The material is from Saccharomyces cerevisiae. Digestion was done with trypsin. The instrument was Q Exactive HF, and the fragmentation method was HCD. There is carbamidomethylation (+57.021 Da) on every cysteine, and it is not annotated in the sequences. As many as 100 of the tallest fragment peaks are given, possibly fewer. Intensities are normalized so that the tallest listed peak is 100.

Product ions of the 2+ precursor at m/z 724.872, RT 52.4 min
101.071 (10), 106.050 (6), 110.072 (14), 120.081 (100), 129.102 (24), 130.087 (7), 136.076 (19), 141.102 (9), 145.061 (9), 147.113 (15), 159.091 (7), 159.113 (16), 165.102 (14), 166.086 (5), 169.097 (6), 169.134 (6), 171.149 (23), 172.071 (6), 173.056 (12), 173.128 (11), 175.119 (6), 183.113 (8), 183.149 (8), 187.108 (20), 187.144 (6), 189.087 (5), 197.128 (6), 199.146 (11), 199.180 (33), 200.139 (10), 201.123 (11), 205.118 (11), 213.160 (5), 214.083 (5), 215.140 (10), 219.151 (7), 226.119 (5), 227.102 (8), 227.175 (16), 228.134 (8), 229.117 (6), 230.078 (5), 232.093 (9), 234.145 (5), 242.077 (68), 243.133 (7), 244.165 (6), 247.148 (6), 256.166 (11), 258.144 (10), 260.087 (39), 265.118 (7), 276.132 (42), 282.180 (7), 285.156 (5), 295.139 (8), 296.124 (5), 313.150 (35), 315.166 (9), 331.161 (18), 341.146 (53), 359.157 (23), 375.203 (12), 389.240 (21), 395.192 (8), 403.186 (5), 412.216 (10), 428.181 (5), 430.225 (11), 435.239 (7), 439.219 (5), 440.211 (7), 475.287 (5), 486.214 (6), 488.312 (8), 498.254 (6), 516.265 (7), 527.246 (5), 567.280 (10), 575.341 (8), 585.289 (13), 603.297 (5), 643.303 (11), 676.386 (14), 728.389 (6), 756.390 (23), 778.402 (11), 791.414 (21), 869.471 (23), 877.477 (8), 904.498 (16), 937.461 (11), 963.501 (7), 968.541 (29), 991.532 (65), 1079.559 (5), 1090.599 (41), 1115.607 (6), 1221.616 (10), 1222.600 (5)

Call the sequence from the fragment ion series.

Precursor m/z 724.872 at 2+ works out to 1447.729 Da neutral mass.

From a start of water plus a proton (19.018), the y ions read from the C-terminal end:
y1 147.113: +128.095 = K
y3 389.240: +242.127 = tentatively E + L/I, or K + N, order unknown
y4 488.312: +99.072 = V
y5 575.341: +87.029 = S
y6 676.386: +101.045 = T
y7 791.414: +115.028 = D
y8 904.498: +113.084 = L/I
y9 991.532: +87.034 = S
y10 1090.599: +99.067 = V
Delta (MH+ - last y): 358.14 = an unassigned stretch

b ions, from the N-terminus, starting at a proton (1.007):
b2 173.056: +172.049 = tentatively D + G, order unknown
b3 260.087: +87.031 = S
b4 359.157: +99.070 = V

Reading, N- to C-terminus: (172.049 Da)SVVSLDTSV(242.127 Da)K (unresolved stretches are given as masses). Leu and Ile weigh the same, so both are written L.

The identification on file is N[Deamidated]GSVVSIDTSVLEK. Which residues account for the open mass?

N[Deamidated]G weighs 172.048, for the gap of 172.049.
LE weighs 242.127, for the gap of 242.127.
Calculated mass 1447.741 Da; observed 1447.729 Da.

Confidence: 90%
Interpreted peaks:
  129.10 y1-H2O
  130.09 y1-NH3
  145.06 a2
  147.11 y1
  173.06 b2
  232.09 a3
  242.08 b3-H2O
  258.14 y2-H2O
  260.09 b3
  331.16 a4
  341.15 b4-H2O
  359.16 b4
  389.24 y3
  403.19 internal-DTSV
  440.21 b5-H2O
  488.31 y4
  527.25 b6-H2O
  575.34 y5
  676.39 y6
  791.41 y7
  904.50 y8
  991.53 y9
  1090.60 y10